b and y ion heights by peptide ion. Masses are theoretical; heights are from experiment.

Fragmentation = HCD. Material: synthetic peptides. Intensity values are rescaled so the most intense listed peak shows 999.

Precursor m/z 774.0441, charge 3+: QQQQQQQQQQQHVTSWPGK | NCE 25
147.113 19 y_1
257.124 75 b_2
301.187 104 y_3
385.183 40 b_3
456.240 9 y_8^2
487.266 13 y_4
513.242 14 b_4
641.300 12 b_5
648.328 14 y_11^2
675.346 23 y_6
712.357 43 y_12^2
769.359 16 b_6
773.859 999 b_12^2
776.387 50 y_13^2
840.416 35 y_14^2
904.445 54 y_15^2
968.475 30 y_16^2
1032.504 37 y_17^2

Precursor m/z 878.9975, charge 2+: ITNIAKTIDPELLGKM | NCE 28
150.058 57 y_1
215.139 85 b_2
278.153 85 y_2
329.182 298 b_3
335.175 369 y_3
442.266 270 b_4
448.259 236 y_4
513.303 302 b_5
561.343 153 y_5
598.830 95 b_11^2
655.372 134 b_12^2
771.932 144 y_14^2
787.438 999 y_7
822.455 233 y_15^2
855.530 111 b_8
902.465 115 y_8
970.557 719 b_9
1015.549 99 y_9
1116.597 269 y_10
1196.652 179 b_11
1244.692 162 y_11
1309.736 197 b_12
1315.729 313 y_12
1422.820 185 b_13

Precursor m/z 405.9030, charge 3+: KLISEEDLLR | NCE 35
175.119 862 y_1
201.147 34 y_3^2
242.186 120 b_2
288.203 999 y_2
355.270 341 b_3
401.287 804 y_3
442.302 139 b_4
516.314 899 y_4
571.345 228 b_5
645.357 269 y_5
700.388 38 b_6
774.399 22 y_6
815.415 87 b_7
861.431 13 y_7

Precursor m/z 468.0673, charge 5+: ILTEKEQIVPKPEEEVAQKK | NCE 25
147.113 95 y_1
227.175 426 b_2
237.655 67 y_4^2
275.208 68 y_2
287.190 145 y_5^2
328.223 9 b_3
353.189 76 y_9^3
403.266 78 y_3
416.232 19 y_7^2
421.735 48 b_7^2
428.238 175 y_11^3
457.266 30 b_4
461.261 96 y_12^3
474.303 355 y_4
478.277 8 b_8^2
529.280 601 y_9^2
573.372 115 y_5
593.327 65 y_10^2
621.675 25 b_16^3
627.354 128 y_16^3
641.854 999 y_11^2
645.354 9 b_17^3
670.369 84 y_17^3
691.388 158 y_12^2
702.414 58 y_6
704.051 92 y_18^3
747.930 31 y_13^2
811.959 11 y_14^2
831.457 24 y_7
842.462 75 b_7
876.481 21 y_15^2
960.500 8 y_8
1054.614 12 b_9
1057.552 223 y_9

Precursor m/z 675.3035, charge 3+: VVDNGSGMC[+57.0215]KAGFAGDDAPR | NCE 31
175.119 79 y_1
199.144 536 b_2
272.172 143 y_2
314.171 152 b_3
343.209 528 y_3
351.164 14 y_7^2
424.698 11 y_8^2
428.214 30 b_4
453.209 7 y_9^2
458.236 291 y_4
485.235 26 b_5
524.731 42 b_10^2
552.775 75 y_11^2
572.267 8 b_6
573.263 83 y_5
630.284 430 y_6
632.791 140 y_12^2
698.311 76 y_13^2
701.321 329 y_7
726.822 215 y_14^2
770.338 175 y_15^2
798.848 315 y_16^2
848.390 132 y_8
855.870 345 y_17^2
905.411 584 y_9
913.383 999 y_18^2
962.917 172 y_19^2
976.448 338 y_10
1104.543 77 y_11
1176.514 14 b_12
1264.574 69 y_12
1395.614 7 y_13
1452.636 17 y_14

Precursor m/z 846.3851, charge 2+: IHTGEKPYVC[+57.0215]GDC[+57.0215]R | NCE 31
175.119 34 y_1
251.150 641 b_2
335.150 734 y_2
352.198 243 b_3
409.219 31 b_4
507.198 34 y_4
513.710 20 y_8^2
538.262 194 b_5
577.758 39 y_9^2
666.357 210 b_6
667.229 91 y_5
670.790 27 y_11^2
721.314 445 y_12^2
766.297 66 y_6
789.843 433 y_13^2
926.473 13 b_8
929.360 30 y_7
1025.542 44 b_9
1026.413 999 y_8
1154.508 226 y_9
1185.572 14 b_10
1283.551 57 y_10
1340.572 313 y_11
1357.620 160 b_12
1441.620 467 y_12

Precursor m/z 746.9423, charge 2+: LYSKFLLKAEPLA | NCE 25
203.139 64 y_2
277.155 172 b_2
300.192 999 y_3
364.187 99 b_3
429.234 73 y_4
492.282 97 b_4
500.271 40 y_5
565.353 120 y_10^2
597.350 95 b_10^2
608.869 421 y_11^2
628.366 244 y_6
639.350 151 b_5
645.876 192 b_11^2
690.400 181 y_12^2
702.419 680 b_12^2
741.451 267 y_7
752.434 227 b_6
854.535 229 y_8
865.518 213 b_7
993.613 87 b_8
1001.603 391 y_9
1064.650 86 b_9
1129.698 47 y_10
1193.693 536 b_10
1216.730 133 y_11
1290.746 12 b_11

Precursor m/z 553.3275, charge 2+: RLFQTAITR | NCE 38
175.119 896 y_1
270.192 50 b_2
273.163 26 b_4^2
276.167 106 y_2
323.687 76 b_5^2
389.251 61 y_3
417.261 67 b_3
460.288 117 y_4
466.272 48 b_8^2
545.319 999 b_4
561.336 218 y_5
646.367 240 b_5
689.394 412 y_6
717.404 642 b_6
830.488 351 b_7
836.462 619 y_7
931.536 207 b_8
949.547 596 y_8

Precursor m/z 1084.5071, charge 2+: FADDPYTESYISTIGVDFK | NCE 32
147.113 286 y_1
294.181 732 y_2
334.140 285 b_3
409.208 479 y_3
449.167 457 b_4
565.298 919 y_5
678.382 425 y_6
779.430 350 y_7
866.462 999 y_8
979.546 471 y_9
1142.609 389 y_10
1229.641 873 y_11
1358.684 388 y_12
1459.731 471 y_13
1719.848 411 y_15

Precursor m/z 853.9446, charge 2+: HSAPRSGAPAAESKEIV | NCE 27
225.098 76 b_2
296.135 36 b_3
488.308 33 y_4
566.778 54 b_12^2
575.340 72 y_5
610.294 71 b_13^2
674.342 381 b_14^2
738.863 953 b_15^2
741.899 33 y_15^2
764.380 65 b_8
785.415 60 y_16^2
795.405 999 b_16^2
932.470 41 b_10
943.509 49 y_9
1003.507 51 b_11
1132.549 129 b_12
1219.581 34 b_13
1411.754 34 y_14

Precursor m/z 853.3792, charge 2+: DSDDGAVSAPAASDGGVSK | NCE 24
147.113 16 y_1
203.066 31 b_2
234.145 65 y_2
318.093 43 b_3
433.120 57 b_4
447.256 74 y_5
490.142 55 b_5
561.179 439 b_6
562.283 41 y_6
649.315 79 y_7
660.247 309 b_7
720.352 73 y_8
747.279 107 b_8
791.389 31 y_9
818.316 124 b_9
888.442 999 y_10
959.479 290 y_11
1046.511 870 y_12
1057.443 21 b_12
1145.580 335 y_13
1216.617 43 y_14
1273.638 47 y_15

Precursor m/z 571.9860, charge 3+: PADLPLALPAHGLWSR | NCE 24
169.097 143 b_2
175.119 34 y_1
284.124 255 b_3
378.201 69 y_6^2
397.208 310 b_4
462.246 362 y_8^2
518.788 92 y_9^2
554.307 113 y_10^2
610.849 66 y_11^2
618.336 94 y_5
659.375 999 y_12^2
678.382 131 b_7
715.917 123 y_13^2
755.395 85 y_6
773.430 304 y_14^2
791.466 75 b_8
808.949 228 y_15^2
923.485 394 y_8

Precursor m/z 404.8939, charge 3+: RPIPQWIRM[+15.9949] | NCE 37
166.053 229 y_1
254.161 476 b_2
322.154 95 y_2
367.245 999 b_3
435.238 183 y_3
464.298 53 b_4
592.357 180 b_5
621.318 146 y_4
749.376 35 y_5